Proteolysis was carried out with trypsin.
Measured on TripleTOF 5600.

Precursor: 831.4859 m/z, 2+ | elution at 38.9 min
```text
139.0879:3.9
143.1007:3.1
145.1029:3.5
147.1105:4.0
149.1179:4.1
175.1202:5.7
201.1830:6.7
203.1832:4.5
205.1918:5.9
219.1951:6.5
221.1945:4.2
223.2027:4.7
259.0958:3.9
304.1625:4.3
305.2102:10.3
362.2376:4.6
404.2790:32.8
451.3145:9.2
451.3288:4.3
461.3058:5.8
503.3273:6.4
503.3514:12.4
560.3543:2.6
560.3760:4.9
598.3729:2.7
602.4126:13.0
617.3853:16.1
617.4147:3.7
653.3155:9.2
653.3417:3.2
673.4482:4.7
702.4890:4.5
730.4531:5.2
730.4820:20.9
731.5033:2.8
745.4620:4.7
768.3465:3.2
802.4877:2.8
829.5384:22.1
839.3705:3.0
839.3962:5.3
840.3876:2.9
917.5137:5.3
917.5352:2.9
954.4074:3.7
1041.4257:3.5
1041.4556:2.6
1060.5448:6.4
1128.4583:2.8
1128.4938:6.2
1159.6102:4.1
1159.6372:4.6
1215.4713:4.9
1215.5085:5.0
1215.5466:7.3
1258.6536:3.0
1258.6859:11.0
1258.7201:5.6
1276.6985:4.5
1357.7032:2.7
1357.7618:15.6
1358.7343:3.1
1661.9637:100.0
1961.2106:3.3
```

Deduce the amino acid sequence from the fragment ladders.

The neutral mass calculated from the precursor m/z 831.4859 and charge 2+ is 1660.957 Da.

y series, reading in from the C-terminus, initial value water plus a proton (19.018):
y1 451.3145: +432.2967 = K(+304.21)
y2 598.3729: +147.0584 = F
y(n) 1060.5448: +462.1719 = a stretch that the mass alone does not identify
y(n) 1258.6859: +198.1411 = tentatively V + V
Interval from the last y ion to the full peptide (MH+): 403.28 = V with the terminal +304.21

From a start of one proton (1.007), the b ions read from the N-terminal end:
b1 404.2790: +403.2717 = V with the terminal +304.21
b2 503.3514: +99.0724 = V
b3 602.4126: +99.0612 = V
b4 673.4482: +71.0356 = A
b5 802.4877: +129.0395 = E

Between the cleavages of b 802.4877 and y 598.3729, by the precursor mass: 262.11 = tentatively D + F, order unknown

These singly charged ions give only part of the sequence: (+304.21)-VVVAE<262.11>FK(+304.21).

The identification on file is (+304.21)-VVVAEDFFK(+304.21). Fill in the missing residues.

262.11: DF, 262.095 by calculation
The whole peptide comes to 1660.965 Da, against 1660.957 measured.

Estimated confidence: very strong, 99%
What each peak is:
mz,ion
451.31,y1+
598.37,y2+
745.46,y3+
1060.54,y6+
1159.64,y7+
1258.69,y8+
404.28,b1+
503.35,b2+
602.41,b3+
673.45,b4+
802.49,b5+
917.54,b6+
1661.96,precursor+
305.21,tag ion
Likely also present: (+304.21)-GVVGLVFGNESSSDADSYVER, charge 3, m/z 831.08; its peaks: b4+ 617.39, y5+ 653.32, y6+ 768.35, b6+ 829.54, y8+ 954.41, y11+ 1215.51